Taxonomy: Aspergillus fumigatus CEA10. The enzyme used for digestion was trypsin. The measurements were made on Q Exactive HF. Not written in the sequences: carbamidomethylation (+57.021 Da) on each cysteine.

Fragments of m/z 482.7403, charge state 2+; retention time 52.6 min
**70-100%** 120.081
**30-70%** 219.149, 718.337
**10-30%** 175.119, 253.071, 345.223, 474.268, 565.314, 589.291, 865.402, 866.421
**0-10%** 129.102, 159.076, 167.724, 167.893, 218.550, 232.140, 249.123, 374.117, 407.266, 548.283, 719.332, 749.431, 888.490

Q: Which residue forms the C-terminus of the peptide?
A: R (arginine).

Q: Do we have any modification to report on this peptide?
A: None.

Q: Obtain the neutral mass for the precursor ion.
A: Neutral mass = 2 × (m/z − 1.00728) = 963.466 Da.

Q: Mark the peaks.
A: [(175.119, "y1 +R"), (232.140, "y2 +G"), (345.223, "y3 +I"), (474.268, "y4 +E"), (589.291, "y5 +D"), (718.337, "y6 +E"), (865.402, "y7 +F"), (219.149, "a2"), (374.117, "internal EDE"), (120.081, "imm. F")]

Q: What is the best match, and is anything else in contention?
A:
1. VFEDEIGR	0.99

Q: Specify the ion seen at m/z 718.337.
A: The ion y6 accounts for m/z 718.337: the last 6 residues (EDEIGR), charge 1+.

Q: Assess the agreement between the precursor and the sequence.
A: Error -0.1 ppm vs. calculated m/z 482.7404.

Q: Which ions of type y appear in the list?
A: y1, y2, y3, y4, y5, y6 and y7.